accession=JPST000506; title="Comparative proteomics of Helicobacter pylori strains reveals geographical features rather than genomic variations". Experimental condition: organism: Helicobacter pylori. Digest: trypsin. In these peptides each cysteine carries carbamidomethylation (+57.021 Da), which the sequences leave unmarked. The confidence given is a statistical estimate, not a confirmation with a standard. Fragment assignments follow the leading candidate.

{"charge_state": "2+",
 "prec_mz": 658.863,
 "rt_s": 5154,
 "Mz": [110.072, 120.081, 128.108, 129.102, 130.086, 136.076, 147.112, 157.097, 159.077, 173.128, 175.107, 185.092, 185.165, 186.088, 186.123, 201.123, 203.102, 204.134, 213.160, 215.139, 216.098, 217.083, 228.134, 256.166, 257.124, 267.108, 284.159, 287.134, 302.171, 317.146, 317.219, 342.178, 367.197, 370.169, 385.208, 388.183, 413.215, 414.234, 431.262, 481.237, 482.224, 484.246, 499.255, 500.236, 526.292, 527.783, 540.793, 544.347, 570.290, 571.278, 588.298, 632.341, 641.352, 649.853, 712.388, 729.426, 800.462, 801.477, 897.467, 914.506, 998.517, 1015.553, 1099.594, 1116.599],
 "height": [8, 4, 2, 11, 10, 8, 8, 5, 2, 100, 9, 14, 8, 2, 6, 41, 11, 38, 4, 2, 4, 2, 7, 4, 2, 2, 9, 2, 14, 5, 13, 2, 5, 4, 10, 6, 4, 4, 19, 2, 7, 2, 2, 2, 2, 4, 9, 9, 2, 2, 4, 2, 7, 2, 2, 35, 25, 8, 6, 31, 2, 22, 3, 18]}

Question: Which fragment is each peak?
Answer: y1-H2O+ = 129.102 | y1-NH3+ = 130.086 | y1+ = 147.112 | a2+ = 173.128 | internal-TT-CO = 175.107 | internal-TT-H2O = 185.092 | internal-NA = 186.088 | y2-H2O+ = 186.123 | b2+ = 201.123 | internal-TT = 203.102 | y2+ = 204.134 | internal-LT = 215.139 | internal-TN = 216.098 | internal-NL = 228.134 | internal-NAA = 257.124 | b3-H2O+ = 284.159 | internal-TNA = 287.134 | b3+ = 302.171 | internal-TTN = 317.146 | y3+ = 317.219 | internal-NLN = 342.178 | b4-H2O+ = 385.208 | internal-TTNA = 388.183 | internal-ANLN = 413.215 | y4-NH3+ = 414.234 | y4+ = 431.262 | b5-H2O+ = 499.255 | b5-NH3+ = 500.236 | y5+ = 544.347 | b6-H2O+ = 570.290 | b6+ = 588.298 | prec-H2O++ = 649.853 | y7+ = 729.426 | y8+ = 800.462 | y9+ = 914.506 | y10-NH3+ = 998.517 | y10+ = 1015.553 | y11+ = 1116.599

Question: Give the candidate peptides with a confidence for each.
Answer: SLTTNAANLNIGK (secure, 99%)

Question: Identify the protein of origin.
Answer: Vacuolating cytotoxin autotransporter (vacA, Q9LBC8, Helicobacter pylori), residues 419 to 431.

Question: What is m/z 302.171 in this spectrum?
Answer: m/z 302.171 is labelled b3+, which refers to the first 3 residues (SLT), charge 1+.